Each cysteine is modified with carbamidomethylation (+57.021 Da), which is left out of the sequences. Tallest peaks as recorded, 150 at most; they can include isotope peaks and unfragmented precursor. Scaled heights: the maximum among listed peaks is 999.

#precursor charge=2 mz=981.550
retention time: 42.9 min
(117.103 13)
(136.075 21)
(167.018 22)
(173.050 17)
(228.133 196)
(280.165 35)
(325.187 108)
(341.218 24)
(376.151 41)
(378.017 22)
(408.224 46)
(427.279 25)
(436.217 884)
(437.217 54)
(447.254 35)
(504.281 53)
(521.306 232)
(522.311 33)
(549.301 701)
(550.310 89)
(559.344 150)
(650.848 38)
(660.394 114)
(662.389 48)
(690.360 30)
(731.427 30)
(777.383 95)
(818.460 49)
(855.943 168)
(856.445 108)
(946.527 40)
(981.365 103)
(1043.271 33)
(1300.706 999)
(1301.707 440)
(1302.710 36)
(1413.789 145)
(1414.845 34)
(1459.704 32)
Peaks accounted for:
  559.344 y5
  660.394 y6
  731.427 y7
  818.460 y8
  1300.706 y13
  1413.789 y14
  436.217 b4
  549.301 b5
  662.389 b6
  280.165 a3
  408.224 a4
  521.306 a5
  228.133 int. VQ
  325.187 int. PVQ
  341.218 int. VQI
  437.217 b4 iso1
  522.311 a5 iso1
  550.310 b5 iso1
  1301.707 y13 iso1
  1302.710 y13 iso2
Possible identities:
1) [Gln->pyro-Glu]-QPVQIIPASVQSATPTTIK, probability 90%
Calculated monoisotopic mass: 1961.0833 Da; Intensity explained: 83%; Measured neutral mass: 1961.085 Da; Order not shown by the fragments: Q1-Q4, P7-Q11, P15-K19

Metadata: In terms of species, the sample is from Homo sapiens. Acquired with HCD fragmentation.